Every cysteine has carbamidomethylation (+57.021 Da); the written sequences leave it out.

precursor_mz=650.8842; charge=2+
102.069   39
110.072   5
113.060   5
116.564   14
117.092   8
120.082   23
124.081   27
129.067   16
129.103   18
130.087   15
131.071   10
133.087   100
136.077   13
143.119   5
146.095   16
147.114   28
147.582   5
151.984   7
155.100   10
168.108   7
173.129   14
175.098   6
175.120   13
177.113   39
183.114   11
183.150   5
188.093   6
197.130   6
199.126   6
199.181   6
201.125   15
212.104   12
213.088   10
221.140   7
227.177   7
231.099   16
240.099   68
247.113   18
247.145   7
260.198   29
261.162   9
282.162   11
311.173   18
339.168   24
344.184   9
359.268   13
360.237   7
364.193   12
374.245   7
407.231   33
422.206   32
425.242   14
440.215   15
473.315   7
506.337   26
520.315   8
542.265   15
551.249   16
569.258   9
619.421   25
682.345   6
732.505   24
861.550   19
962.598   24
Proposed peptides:
1. (-17.03)-QQVTEIIFVLK (prob. 99%)
PTMs: cyclisation to pyroglutamate on the N-terminus
Mass error: +7.7 ppm
Share of listed intensity explained: 53%
Bonds covered: 9 of 10
Protein: Protein MON2 homolog (MON2, Q7Z3U7)
Position in protein: 1637-1647
Protein's organism: Homo sapiens
Neutral mass: 1299.754 Da
Identified fragments: 120.08 -> F immonium; 129.10 -> y1-H2O; 130.09 -> y1-NH3; 147.11 -> y1; 173.13 -> internal VT-CO; 183.11 -> internal VT-H2O; 199.18 -> internal II-CO; 201.13 -> internal VT; 212.10 -> a2; 213.09 -> internal TE-H2O; 227.18 -> internal II; 231.10 -> internal TE; 240.10 -> b2; 247.15 -> internal FV; 260.20 -> y2; 261.16 -> internal IF; 311.17 -> a3; 339.17 -> b3; 344.18 -> internal TEI; 359.27 -> y3; 374.25 -> internal IIF; 422.21 -> b4-H2O; 440.22 -> b4; 473.32 -> internal IIFV; 506.34 -> y4; 551.25 -> b5-H2O; 569.26 -> b5; 619.42 -> y5; 682.35 -> b6; 732.51 -> y6; 861.55 -> y7; 962.60 -> y8

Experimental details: Sample species: Homo sapiens. Experimental condition: method: Q Exactive, LC-MS/MS. The enzyme used for digestion was trypsin. Fragmentation by HCD.